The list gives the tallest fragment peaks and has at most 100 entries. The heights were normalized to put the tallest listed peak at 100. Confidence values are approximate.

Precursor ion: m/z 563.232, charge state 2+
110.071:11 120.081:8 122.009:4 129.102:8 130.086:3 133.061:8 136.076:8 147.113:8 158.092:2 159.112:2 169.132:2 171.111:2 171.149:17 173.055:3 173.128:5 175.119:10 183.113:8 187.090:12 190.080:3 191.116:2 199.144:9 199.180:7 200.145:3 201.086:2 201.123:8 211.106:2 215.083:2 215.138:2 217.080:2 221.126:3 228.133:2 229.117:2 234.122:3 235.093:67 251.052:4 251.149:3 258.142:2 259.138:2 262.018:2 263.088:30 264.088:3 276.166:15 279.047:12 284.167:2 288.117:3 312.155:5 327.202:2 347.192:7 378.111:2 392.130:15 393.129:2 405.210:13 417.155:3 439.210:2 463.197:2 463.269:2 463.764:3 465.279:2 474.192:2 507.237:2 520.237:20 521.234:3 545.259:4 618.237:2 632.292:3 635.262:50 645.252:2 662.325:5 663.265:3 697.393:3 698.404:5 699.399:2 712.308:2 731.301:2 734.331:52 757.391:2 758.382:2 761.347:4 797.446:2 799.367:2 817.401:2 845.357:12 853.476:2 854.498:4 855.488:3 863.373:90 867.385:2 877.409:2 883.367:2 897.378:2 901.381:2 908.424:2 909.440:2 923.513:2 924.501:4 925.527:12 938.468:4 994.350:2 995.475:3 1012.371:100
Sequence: IC[+45.9877]EVDDETR - 0.99
Modifications: methylthio (MMTS) blocking on C2; Monoisotopic mass: 1124.4478 Da; Bond coverage: 8 of 8; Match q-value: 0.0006; From protein: Deoxynucleoside triphosphate triphosphohydrolase SAMHD1 (Samhd1, D3Z898); Location: 339-347; Taxon: Rattus norvegicus
Matched peaks: 175.119 = y1 | 276.166 = y2 | 405.210 = y3 | 520.237 = y4 | 635.262 = y5 | 734.331 = y6 | 863.373 = y7 | 1012.371 = y8 | 263.088 = b2 | 392.130 = b3 | 158.092 = y1-NH3 | 259.138 = y2-NH3 | 618.237 = y5-NH3 | 845.357 = y7-H2O | 994.350 = y8-H2O | 235.093 = a2 | 201.123 = internal-EV-CO | 211.106 = internal-EV-H2O | 229.117 = internal-EV | 251.052 = internal-C[+45.9877]E-CO | 279.047 = internal-C[+45.9877]E

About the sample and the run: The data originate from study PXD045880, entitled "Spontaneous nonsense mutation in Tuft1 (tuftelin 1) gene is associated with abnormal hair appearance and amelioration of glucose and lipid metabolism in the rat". The specimen is from Rattus norvegicus. Recorded for this sample: strain: BXH6 recombinant inbred; material: liver; genotype: wild type. Protease: trypsin. Spectra from Orbitrap Exploris 480, fragmentation method HCD.